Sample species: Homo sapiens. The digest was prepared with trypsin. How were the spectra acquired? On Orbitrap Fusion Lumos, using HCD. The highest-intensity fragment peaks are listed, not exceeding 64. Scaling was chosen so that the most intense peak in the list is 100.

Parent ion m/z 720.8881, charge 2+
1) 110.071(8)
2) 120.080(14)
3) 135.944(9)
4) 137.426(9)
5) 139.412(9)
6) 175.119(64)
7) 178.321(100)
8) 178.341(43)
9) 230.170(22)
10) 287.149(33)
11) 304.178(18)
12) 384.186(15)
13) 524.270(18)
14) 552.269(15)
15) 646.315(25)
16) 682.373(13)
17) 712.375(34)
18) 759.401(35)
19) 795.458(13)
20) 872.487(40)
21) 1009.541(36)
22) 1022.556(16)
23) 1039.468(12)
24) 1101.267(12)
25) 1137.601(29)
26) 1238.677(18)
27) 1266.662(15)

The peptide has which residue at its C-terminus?
Arginine, symbol R.

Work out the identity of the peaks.
y(1) +R at 175.119, y(6) at 646.315, y(7) +L at 759.401, y(8) +L at 872.487, y(9) +H at 1009.541, b(2) +FR at 304.178, b(5) +QHL at 682.373, b(6) +L at 795.458, b(10) at 1137.601, b(11) +E at 1266.662, y(3)-NH3 at 384.186, b(2)-NH3 at 287.149, b(4)-NH3 at 552.269, b(9)-H2O at 1022.556, p-NH3^2 at 712.375, imm(H) at 110.071, imm(F) at 120.080

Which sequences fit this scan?
FRQHLLGTSPER (prob. 99%)

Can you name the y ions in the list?
y1, y6, y7, y8 and y9.

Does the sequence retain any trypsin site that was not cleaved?
It contains 1, located after R2.